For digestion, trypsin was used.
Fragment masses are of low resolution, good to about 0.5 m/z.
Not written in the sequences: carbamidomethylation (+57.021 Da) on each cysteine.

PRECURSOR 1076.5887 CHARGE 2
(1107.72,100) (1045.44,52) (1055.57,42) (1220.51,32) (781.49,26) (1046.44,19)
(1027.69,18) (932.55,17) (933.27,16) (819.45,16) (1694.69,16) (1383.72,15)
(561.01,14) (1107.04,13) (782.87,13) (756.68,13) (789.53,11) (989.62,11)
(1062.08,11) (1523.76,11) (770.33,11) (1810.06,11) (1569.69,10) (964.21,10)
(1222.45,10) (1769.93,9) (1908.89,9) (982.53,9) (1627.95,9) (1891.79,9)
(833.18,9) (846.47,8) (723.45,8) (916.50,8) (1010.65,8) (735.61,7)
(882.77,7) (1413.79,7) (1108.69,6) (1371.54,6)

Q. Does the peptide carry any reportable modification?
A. Modifications to report: none.

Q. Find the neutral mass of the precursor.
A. Multiplying (m/z − 1.00728) by 2 gives a neutral mass of 2151.163 Da.

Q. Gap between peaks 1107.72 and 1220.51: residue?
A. The observed gap, 112.79, agrees with the residue mass of leucine or isoleucine (L/I), 113.08.

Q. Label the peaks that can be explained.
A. {"781.49": "y(7)", "1010.65": "y(9) +ND", "1107.72": "y(10) +P", "1220.51": "y(11) +L", "1383.72": "y(12) +Y", "1569.69": "y(14) +GE", "1769.93": "y(16) +EA", "932.55": "b(9)", "1045.44": "b(10) +L", "1371.54": "b(13) +PND", "1694.69": "b(16) +PLI", "1810.06": "b(17) +D", "1908.89": "b(18) +V", "989.62": "y(18)-H2O²⁺", "1046.44": "b(10)+i", "1108.69": "y(10)+i"}

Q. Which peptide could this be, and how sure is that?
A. VGIIEAGEYLPNDPLIDVPK
P(correct): 0.99

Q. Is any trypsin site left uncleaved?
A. Missed cleavages: none.